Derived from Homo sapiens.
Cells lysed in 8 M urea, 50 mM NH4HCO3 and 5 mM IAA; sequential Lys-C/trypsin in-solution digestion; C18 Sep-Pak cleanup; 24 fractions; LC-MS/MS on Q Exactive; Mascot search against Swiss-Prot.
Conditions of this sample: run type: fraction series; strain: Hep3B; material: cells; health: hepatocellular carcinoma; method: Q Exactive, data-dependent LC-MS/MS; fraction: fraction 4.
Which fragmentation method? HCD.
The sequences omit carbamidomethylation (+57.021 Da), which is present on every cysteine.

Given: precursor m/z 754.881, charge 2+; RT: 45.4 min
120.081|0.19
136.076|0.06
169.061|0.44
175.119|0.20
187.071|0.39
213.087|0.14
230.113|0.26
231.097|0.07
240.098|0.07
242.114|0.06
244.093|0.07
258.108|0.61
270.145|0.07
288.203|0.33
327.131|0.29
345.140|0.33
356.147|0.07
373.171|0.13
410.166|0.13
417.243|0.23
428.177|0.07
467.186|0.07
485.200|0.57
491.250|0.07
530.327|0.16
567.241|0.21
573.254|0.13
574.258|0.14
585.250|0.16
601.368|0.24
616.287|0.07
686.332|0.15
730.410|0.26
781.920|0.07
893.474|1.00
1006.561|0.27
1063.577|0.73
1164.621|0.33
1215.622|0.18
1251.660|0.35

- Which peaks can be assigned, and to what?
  [(136.076, "imm. Y"), (169.061, "b2-H2O"), (175.119, "y1"), (187.071, "b2"), (230.113, "a3"), (240.098, "b3-H2O"), (258.108, "b3"), (288.203, "y2"), (327.131, "b4-H2O"), (345.140, "b4"), (417.243, "y3"), (428.177, "b5-H2O"), (485.200, "b6-H2O"), (530.327, "y4"), (601.368, "y5"), (616.287, "b7"), (730.410, "y6"), (893.474, "y7"), (1006.561, "y8"), (1063.577, "y9"), (1164.621, "y10"), (1251.660, "y11")]

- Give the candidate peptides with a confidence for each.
  [Acetyl]-SGASTGIYEALELR, 99%